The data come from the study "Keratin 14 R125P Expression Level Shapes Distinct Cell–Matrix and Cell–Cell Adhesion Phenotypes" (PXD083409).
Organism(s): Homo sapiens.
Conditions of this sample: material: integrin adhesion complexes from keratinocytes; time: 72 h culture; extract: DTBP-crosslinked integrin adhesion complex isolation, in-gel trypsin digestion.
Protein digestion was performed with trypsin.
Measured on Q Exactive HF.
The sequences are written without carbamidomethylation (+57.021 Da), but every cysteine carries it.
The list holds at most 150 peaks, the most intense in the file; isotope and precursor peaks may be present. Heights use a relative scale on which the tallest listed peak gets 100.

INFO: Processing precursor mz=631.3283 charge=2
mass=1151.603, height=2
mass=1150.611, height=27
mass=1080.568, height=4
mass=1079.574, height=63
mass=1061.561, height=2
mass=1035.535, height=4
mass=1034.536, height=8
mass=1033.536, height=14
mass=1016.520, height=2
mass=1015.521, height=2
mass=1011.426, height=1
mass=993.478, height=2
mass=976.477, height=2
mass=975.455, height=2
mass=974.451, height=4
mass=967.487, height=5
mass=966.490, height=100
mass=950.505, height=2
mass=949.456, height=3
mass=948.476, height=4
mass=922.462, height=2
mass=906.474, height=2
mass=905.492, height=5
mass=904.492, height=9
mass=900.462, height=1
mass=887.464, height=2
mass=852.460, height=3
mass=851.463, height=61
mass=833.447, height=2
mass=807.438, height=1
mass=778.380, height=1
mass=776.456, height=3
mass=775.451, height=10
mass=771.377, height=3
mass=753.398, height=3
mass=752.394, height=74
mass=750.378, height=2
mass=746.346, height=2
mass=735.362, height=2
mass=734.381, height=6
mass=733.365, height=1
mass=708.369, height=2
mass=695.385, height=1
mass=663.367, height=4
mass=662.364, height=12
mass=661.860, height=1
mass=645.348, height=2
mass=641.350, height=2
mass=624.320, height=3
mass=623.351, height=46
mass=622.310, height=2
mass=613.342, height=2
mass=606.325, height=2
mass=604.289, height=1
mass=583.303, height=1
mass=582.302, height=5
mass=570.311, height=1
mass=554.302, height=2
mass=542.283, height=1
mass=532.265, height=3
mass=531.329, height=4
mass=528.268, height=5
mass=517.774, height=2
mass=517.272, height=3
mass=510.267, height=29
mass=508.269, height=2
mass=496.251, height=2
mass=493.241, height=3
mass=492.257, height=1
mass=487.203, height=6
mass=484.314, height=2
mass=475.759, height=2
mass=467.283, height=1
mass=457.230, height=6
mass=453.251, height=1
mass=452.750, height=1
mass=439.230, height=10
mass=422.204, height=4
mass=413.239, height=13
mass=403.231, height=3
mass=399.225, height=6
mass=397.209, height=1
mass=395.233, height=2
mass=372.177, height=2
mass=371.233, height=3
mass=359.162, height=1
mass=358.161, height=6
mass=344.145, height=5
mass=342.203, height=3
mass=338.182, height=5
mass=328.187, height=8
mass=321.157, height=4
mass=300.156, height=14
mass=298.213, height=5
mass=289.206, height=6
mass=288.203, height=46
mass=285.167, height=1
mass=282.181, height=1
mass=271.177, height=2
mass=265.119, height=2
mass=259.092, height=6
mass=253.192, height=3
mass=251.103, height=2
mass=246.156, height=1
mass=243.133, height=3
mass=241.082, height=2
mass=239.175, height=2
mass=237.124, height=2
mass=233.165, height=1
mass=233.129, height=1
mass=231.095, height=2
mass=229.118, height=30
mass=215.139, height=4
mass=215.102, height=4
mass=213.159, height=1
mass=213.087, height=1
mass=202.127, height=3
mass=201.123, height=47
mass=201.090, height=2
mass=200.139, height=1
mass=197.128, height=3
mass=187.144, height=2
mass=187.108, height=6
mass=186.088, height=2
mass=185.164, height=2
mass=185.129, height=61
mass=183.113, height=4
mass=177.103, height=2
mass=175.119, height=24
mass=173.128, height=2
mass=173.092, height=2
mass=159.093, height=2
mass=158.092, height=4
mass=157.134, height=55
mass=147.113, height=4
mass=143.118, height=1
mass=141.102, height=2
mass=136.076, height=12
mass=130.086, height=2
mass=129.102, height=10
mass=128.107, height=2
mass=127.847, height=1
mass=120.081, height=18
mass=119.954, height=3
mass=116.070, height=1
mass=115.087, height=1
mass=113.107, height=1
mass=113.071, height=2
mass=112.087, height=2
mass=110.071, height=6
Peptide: DIEEIMKDIR [99%]
Monoisotopic mass: 1260.6384 Da; Intensity explained: 25%; Organism: Homo sapiens; Neutral mass: 1260.642 Da
Interpreted peaks:
- y1 +R, 175.119
- y2 +I, 288.203
- y3 +D, 403.231
- y4 +K, 531.329
- y5 +M, 662.364
- y6 +I, 775.451
- y7 +E, 904.492
- y7^2, 452.750
- y8 +E, 1033.536
- y8^2, 517.272
- b2 +DI, 229.118
- b3 +E, 358.161
- b4 +E, 487.203
- b8, 974.451
- y1-NH3, 158.092
- y2-NH3, 271.177
- y7-NH3, 887.464
- y8-H2O, 1015.521
- y8-H2O^2, 508.269
- a2, 201.123
- int IEE, 372.177
- immonium R-NH3, 112.087
- a2 M+1, 202.127
- y2 M+1, 289.206
- b3 M+1, 359.162
- y7^2 M+1, 453.251
- y8^2 M+1, 517.774
- y5 M+1, 663.367
- y6 M+1, 776.456
- y7 M+1, 905.492
- b8 M+1, 975.455
- y8-H2O M+1, 1016.520
- y8 M+1, 1034.536
- y8 M+2, 1035.535